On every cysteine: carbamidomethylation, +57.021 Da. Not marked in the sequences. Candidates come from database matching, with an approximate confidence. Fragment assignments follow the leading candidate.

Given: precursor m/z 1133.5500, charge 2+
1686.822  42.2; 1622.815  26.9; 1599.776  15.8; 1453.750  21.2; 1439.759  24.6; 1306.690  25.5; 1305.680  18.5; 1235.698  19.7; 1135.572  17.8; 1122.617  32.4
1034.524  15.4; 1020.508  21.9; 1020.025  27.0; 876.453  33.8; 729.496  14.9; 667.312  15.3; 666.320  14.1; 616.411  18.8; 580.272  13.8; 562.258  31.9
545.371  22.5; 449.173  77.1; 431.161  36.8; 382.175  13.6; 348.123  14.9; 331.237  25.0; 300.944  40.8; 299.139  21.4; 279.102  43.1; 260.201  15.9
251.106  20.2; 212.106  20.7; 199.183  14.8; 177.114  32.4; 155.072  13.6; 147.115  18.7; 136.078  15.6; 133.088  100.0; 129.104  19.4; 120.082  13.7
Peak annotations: y1-H2O 129.104, imm Y 136.078, y1 147.115, a2 251.106, y2 260.201, b2 279.102, y3 331.237, b3-H2O 348.123, b4-H2O 449.173, y5 545.371, b5-H2O 562.258, b5 580.272, y6 616.411, b6 667.312, y7 729.496, y10 1122.617, y11 1235.698, y13 1439.759, y14 1599.776, y15 1686.822
Top hit: DYSTISCGM[Oxidation]IDDYLATLALK 0.99
Chemical formula: C98H156N22O35S2
Precursor mass error: +13.7 ppm
Explained intensity: 49%
Cleavages seen: 12 of 19
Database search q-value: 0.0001
Precursor neutral mass: 2265.085 Da
Stretches of unproven order: D1-Y2, S3-I5, G8-M9, D11-Y13, T16-L17

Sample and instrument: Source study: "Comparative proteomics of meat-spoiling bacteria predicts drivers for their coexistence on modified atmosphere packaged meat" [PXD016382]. Recorded for this sample: material: bacterial cells; medium: meat simulation medium; time: exponential growth phase. Protease for the digest: trypsin. Spectra were acquired by HCD fragmentation; the instrument was Q Exactive HF-X.